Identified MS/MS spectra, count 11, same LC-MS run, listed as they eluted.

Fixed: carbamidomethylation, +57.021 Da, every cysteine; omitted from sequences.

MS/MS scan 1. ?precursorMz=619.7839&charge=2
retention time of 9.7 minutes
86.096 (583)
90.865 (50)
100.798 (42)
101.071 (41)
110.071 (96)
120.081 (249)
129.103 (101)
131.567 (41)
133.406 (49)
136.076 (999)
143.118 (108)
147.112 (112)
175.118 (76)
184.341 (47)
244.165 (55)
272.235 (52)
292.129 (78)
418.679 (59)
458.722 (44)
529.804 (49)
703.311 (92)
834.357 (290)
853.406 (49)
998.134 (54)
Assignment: GAYLMDEHFR
Certainty: 0.90
Could also be: none found
Modifications: none; Error: -1.4 ppm; Residues the ladder does not order: G1-Y3, D6-F9
Ions assigned: 86.10 (immonium L/I), 101.07 (a2), 110.07 (immonium H), 120.08 (immonium F), 136.08 (immonium Y), 175.12 (y1), 292.13 (b3), 703.31 (y5), 834.36 (y6)

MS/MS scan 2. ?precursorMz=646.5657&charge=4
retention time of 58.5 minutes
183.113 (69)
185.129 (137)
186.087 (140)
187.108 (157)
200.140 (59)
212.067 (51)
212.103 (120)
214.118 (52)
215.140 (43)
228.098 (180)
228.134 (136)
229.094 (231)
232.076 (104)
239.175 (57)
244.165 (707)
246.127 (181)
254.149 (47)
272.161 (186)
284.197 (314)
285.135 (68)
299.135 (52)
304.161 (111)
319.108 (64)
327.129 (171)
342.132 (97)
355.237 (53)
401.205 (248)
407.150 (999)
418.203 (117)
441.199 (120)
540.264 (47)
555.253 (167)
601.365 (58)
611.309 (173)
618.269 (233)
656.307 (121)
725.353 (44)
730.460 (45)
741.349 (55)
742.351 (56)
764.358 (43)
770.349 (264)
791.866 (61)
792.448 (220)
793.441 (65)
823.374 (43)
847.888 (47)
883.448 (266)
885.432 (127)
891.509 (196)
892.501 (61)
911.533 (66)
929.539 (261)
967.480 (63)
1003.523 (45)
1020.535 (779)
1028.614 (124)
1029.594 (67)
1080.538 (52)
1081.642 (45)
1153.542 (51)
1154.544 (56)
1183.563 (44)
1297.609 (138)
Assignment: GIIASSACLQGEVNYHLNTHNER
Certainty: 0.99
Could also be: none found
Modifications: only the fixed ones; Error: +1.6 ppm; Residues the ladder does not order: G1-I3, S5-Q10, G11-V13, Y15-H16, E22-R23
Ions assigned: 284.20 (b3), 304.16 (y2), 355.24 (b4), 418.20 (y3), 555.25 (y4), 656.31 (y5), 742.35 (b8-H2O), 770.35 (y6), 791.87 (y13 2+), 883.45 (y7), 1183.56 (y9), 1297.61 (y10)

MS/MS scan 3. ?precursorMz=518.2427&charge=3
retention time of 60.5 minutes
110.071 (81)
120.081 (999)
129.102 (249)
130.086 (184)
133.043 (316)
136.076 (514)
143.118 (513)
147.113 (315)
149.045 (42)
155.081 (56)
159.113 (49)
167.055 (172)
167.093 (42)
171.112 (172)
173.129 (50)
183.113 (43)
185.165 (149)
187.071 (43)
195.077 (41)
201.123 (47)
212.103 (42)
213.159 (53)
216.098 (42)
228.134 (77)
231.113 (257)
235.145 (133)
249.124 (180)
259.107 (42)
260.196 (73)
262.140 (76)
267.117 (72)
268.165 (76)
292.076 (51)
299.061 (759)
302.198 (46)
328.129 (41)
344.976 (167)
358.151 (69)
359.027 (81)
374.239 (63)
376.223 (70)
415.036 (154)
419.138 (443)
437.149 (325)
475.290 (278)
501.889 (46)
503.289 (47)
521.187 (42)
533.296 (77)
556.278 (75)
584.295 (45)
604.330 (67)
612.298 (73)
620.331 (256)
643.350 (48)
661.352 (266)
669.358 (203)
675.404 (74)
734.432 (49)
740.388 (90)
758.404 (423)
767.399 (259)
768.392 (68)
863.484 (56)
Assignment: EFCMINPGTEGGIK
Certainty: 0.99
Could also be: none found
Modifications: only the fixed ones; Error: +0.1 ppm; Residues the ladder does not order: E1-C3, M4-N6, T9-E10
Ions assigned: 120.08 (immonium F), 129.10 (y1-H2O), 130.09 (y1-NH3), 133.04 (immonium C(cam)), 147.11 (y1), 159.11 (y3 2+), 228.13 (internal-GGI), 249.12 (a2), 259.11 (b2-H2O), 260.20 (y2), 374.24 (y4), 419.14 (b3-H2O), 437.15 (b3), 604.33 (y6), 661.35 (y7), 740.39 (y8-H2O), 758.40 (y8)

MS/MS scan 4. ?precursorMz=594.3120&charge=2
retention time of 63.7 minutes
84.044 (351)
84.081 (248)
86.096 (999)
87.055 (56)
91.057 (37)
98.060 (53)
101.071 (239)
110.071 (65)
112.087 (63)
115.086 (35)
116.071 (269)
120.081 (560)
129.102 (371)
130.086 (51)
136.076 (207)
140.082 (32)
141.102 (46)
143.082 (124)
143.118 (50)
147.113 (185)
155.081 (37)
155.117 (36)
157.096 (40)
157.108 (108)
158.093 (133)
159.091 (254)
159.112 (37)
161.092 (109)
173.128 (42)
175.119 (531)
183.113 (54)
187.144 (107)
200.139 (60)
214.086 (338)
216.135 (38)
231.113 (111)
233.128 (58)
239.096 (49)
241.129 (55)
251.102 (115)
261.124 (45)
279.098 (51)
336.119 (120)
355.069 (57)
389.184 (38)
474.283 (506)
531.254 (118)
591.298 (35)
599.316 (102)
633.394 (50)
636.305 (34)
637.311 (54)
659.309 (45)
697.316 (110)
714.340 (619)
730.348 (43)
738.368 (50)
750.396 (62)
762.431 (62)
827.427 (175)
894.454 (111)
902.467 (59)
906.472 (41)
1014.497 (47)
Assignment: REALEDLWR
Certainty: 0.98
Could also be: none found
Modifications: none; Error: -0.0 ppm; Residues the ladder does not order: R1-E2, A3-E5
Ions assigned: 84.04 (immonium E-H2O), 86.10 (immonium L/I), 112.09 (immonium R-NH3), 157.11 (y1-H2O), 158.09 (y1-NH3), 159.09 (immonium W), 175.12 (y1), 474.28 (y3), 599.32 (b5), 697.32 (b6-NH3), 714.34 (b6), 827.43 (b7), 902.47 (y7), 1014.50 (y8-NH3)

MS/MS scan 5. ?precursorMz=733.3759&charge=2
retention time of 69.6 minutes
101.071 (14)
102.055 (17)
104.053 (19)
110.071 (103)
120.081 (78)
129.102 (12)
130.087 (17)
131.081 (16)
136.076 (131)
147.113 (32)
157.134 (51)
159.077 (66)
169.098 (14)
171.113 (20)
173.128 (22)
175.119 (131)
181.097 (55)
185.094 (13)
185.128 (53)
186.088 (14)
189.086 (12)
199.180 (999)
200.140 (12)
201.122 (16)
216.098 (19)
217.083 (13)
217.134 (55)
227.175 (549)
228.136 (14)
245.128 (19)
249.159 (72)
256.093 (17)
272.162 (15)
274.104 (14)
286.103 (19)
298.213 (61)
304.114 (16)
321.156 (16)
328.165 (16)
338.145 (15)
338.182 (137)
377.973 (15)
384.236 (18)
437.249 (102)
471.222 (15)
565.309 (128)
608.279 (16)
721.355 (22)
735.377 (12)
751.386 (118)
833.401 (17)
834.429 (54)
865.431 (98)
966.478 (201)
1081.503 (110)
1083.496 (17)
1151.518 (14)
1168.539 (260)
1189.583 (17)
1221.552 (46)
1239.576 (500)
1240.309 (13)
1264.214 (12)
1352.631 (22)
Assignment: LLASDTNWQVYR
Certainty: 0.99
Could also be: none found
Modifications: none; Error: +0.8 ppm; Residues the ladder does not order: none
Ions assigned: 101.07 (immonium Q), 131.08 (internal-AS-CO), 136.08 (immonium Y), 157.13 (internal-LA-CO), 159.08 (internal-AS), 175.12 (y1), 185.13 (internal-LA), 189.09 (internal-DT-CO), 199.18 (a2), 200.14 (internal-QV-CO), 216.10 (internal-TN), 217.08 (internal-DT), 227.18 (b2), 228.14 (internal-QV), 256.09 (internal-ASD-H2O), 272.16 (internal-LAS), 274.10 (internal-ASD), 286.10 (internal-SDT-H2O), 298.21 (b3), 304.11 (internal-SDT), 321.16 (y2-NH3), 338.18 (y2), 437.25 (y3), 565.31 (y4), 751.39 (y5), 865.43 (y6), 966.48 (y7), 1081.50 (y8), 1151.52 (y9-NH3), 1168.54 (y9), 1239.58 (y10)

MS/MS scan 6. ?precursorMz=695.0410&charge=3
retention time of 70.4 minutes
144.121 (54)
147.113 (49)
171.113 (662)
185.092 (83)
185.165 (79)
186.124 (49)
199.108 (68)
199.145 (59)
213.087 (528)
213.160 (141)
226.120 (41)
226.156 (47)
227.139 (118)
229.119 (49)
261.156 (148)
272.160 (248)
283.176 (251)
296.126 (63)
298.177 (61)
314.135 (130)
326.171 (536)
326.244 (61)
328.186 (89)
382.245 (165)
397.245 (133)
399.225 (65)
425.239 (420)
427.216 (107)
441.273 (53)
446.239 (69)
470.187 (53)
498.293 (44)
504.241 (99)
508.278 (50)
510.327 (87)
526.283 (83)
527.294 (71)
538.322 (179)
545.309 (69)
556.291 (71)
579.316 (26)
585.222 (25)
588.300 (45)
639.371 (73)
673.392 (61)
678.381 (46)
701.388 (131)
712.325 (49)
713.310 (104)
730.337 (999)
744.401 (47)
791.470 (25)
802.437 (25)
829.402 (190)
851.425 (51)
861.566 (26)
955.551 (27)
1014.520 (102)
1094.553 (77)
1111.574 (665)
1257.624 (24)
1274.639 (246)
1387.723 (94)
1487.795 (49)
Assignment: GITPDIVIYPGKVPENENK
Certainty: 0.99
Could also be: none found
Modifications: none; Error: +0.7 ppm; Residues the ladder does not order: G1-I2, P4-V7, G11-K12, P14-E15, N16-E17
Ions assigned: 147.11 (y1), 171.11 (b2), 185.09 (internal-PD-CO), 185.17 (internal-IV-CO), 186.12 (internal-GK), 199.11 (internal-TP), 213.09 (internal-PD), 213.16 (internal-IV), 229.12 (internal-DI), 261.16 (y2), 272.16 (b3), 283.18 (internal-PGK), 296.13 (internal-TPD-H2O), 314.14 (internal-TPD), 326.17 (internal-PDI), 326.24 (internal-IVI), 328.19 (internal-DIV), 382.25 (internal-PGKV), 425.24 (internal-PDIV), 427.22 (internal-ITPD), 441.27 (internal-DIVI), 446.24 (internal-YPGK), 470.19 (internal-PENE), 504.24 (y4), 538.32 (internal-PDIVI), 556.29 (y10 2+), 579.32 (b6-H2O), 678.38 (b7-H2O), 701.39 (internal-PDIVIY), 712.33 (y6-H2O), 713.31 (y6-NH3), 730.34 (y6), 791.47 (b8-H2O), 829.40 (y7), 1014.52 (y9), 1094.55 (y10-NH3), 1111.57 (y10), 1274.64 (y11), 1387.72 (y12)

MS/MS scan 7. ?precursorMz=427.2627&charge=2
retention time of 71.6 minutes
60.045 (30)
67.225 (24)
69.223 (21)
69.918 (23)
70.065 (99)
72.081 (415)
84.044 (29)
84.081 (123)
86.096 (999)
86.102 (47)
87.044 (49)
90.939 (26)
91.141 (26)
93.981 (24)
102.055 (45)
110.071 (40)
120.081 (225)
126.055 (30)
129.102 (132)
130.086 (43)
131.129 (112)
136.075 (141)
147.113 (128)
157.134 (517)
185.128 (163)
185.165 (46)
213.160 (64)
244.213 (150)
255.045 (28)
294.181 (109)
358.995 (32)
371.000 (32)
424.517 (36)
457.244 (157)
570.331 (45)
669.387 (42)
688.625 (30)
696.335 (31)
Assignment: ALVIYFK
Certainty: 0.90
Could also be: AIVLYFK (0.10)
These differ only by I and L, which have the same mass.
Modifications: none; Error: -0.1 ppm; Residues the ladder does not order: A1-L2
Ions assigned under the best match: 72.08 (immonium V), 84.08 (immonium K-NH3), 86.10 (immonium L/I), 120.08 (immonium F), 129.10 (y1-H2O), 130.09 (y1-NH3), 136.08 (immonium Y), 147.11 (y1), 157.13 (a2), 185.13 (b2), 185.17 (internal-LV-CO), 213.16 (internal-LV), 294.18 (y2), 457.24 (y3), 570.33 (y4)

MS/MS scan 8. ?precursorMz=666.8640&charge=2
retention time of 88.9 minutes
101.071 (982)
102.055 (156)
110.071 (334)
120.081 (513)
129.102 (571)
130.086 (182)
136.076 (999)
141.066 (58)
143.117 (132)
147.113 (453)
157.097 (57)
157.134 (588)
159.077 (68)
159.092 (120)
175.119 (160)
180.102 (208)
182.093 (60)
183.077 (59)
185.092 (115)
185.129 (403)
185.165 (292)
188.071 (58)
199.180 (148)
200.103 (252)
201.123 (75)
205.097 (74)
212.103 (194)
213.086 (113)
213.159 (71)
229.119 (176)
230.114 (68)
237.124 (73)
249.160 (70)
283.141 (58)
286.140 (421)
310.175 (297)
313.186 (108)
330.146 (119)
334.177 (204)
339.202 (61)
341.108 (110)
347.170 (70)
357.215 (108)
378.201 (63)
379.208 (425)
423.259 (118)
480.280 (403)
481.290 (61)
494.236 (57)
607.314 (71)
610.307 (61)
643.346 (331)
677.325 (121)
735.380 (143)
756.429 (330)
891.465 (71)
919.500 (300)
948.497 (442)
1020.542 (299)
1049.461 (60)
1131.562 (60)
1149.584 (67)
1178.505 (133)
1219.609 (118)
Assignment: LAQTYLYGLYK
Certainty: 0.99
Could also be: none found
Modifications: none; Error: +0.7 ppm; Residues the ladder does not order: L1-A2
Ions assigned: 101.07 (immonium Q), 129.10 (y1-H2O), 130.09 (y1-NH3), 136.08 (immonium Y), 147.11 (y1), 157.13 (a2), 185.13 (b2), 310.18 (y2), 313.19 (b3), 334.18 (internal-LYG), 378.20 (internal-TYL), 423.26 (y3), 480.28 (y4), 643.35 (y5), 756.43 (y6), 919.50 (y7), 1020.54 (y8), 1131.56 (y9-NH3)

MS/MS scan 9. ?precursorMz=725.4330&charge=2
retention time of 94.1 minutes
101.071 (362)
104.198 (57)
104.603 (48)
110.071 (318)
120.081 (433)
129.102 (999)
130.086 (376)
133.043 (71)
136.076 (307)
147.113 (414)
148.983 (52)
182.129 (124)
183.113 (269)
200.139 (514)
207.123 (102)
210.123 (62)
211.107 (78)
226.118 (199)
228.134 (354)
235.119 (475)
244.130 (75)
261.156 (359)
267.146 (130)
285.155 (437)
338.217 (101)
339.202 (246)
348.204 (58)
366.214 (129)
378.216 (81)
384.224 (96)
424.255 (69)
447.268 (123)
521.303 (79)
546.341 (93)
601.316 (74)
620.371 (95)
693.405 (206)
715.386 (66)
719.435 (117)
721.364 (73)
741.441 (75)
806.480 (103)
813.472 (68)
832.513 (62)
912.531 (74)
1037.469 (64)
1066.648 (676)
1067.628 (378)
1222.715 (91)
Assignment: QVGVPHIVVFLNK
Certainty: 0.99
Could also be: none found
Modifications: none; Error: +0.7 ppm; Residues the ladder does not order: Q1-V2, P5-H6, F10-L11
Ions assigned: 101.07 (a1), 110.07 (immonium H), 120.08 (immonium F), 129.10 (y1-H2O), 130.09 (y1-NH3), 147.11 (y1), 200.14 (a2), 207.12 (internal-PH-CO), 210.12 (b2-H2O), 211.11 (b2-NH3), 228.13 (b2), 235.12 (internal-PH), 244.13 (y2-NH3), 261.16 (y2), 267.15 (b3-H2O), 285.16 (b3), 348.20 (internal-PHI), 366.21 (b7 2+), 384.22 (b4), 447.27 (internal-VPHI), 521.30 (y4), 546.34 (internal-PHIVV), 601.32 (b6-NH3), 620.37 (y5), 693.41 (internal-PHIVVF), 719.44 (y6), 813.47 (b8-NH3), 832.51 (y7), 912.53 (b9-NH3), 1066.65 (y9), 1222.72 (y11)

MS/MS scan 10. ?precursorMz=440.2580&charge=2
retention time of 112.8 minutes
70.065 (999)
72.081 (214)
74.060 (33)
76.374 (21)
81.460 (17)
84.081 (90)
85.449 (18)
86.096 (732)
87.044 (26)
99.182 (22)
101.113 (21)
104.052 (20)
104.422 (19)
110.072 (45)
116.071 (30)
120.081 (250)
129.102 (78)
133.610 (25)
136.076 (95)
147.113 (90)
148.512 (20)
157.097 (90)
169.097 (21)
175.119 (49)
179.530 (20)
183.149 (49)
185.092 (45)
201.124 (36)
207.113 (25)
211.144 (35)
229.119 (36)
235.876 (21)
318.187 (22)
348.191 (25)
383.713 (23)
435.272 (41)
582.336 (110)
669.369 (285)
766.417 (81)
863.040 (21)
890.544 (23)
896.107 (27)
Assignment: LPSFIFR
Certainty: 0.98
Could also be: none found
Modifications: none; Error: +0.0 ppm; Residues the ladder does not order: I5-F6
Ions assigned: 70.07 (immonium P), 86.10 (immonium L/I), 120.08 (immonium F), 157.10 (internal-PS-CO), 175.12 (y1), 183.15 (a2), 185.09 (internal-PS), 211.14 (b2), 348.19 (internal-SFI), 383.71 (y6 2+), 435.27 (y3), 582.34 (y4), 669.37 (y5), 766.42 (y6)

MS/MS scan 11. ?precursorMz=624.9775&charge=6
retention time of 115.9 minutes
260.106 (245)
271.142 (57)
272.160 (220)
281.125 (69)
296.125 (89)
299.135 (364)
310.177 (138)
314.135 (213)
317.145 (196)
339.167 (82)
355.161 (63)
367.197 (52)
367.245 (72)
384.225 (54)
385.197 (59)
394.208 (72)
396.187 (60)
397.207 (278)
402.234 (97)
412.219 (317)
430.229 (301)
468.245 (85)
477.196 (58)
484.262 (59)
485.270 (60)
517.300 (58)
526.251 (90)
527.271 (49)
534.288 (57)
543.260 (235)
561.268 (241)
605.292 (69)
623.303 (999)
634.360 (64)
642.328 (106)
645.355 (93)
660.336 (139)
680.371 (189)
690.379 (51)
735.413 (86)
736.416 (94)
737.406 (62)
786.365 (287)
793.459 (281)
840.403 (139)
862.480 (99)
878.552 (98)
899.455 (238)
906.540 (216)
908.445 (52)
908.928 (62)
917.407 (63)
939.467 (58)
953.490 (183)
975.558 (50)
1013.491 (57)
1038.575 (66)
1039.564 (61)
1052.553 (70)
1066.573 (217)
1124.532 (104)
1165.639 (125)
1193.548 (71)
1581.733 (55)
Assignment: SASALMVVCPLRPSELLPHNHYMQNLYPESYK
Certainty: 0.90
Could also be: none found
Modifications: only the fixed ones; Error: -1.3 ppm; Residues the ladder does not order: S1-A4, V8-Q24, Y31-K32
Ions assigned: 260.11 (internal-VC), 272.16 (internal-SAL), 296.13 (internal-PSE-H2O), 299.14 (b4-H2O), 310.18 (y2), 314.14 (internal-PSE), 317.15 (b4), 367.25 (internal-PLR), 397.21 (y3), 402.23 (a5), 412.22 (b5-H2O), 430.23 (b5), 477.20 (internal-YPES), 526.25 (y4), 543.26 (b6-H2O), 561.27 (b6), 605.29 (y5-H2O), 623.30 (y5), 642.33 (b7-H2O), 660.34 (b7), 680.37 (internal-PLRPSE), 786.37 (y6), 899.46 (y7), 1013.49 (y8), 1124.53 (y9-NH3)

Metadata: Recorded for this sample: organism: Helicobacter pylori. Proteins were digested with trypsin.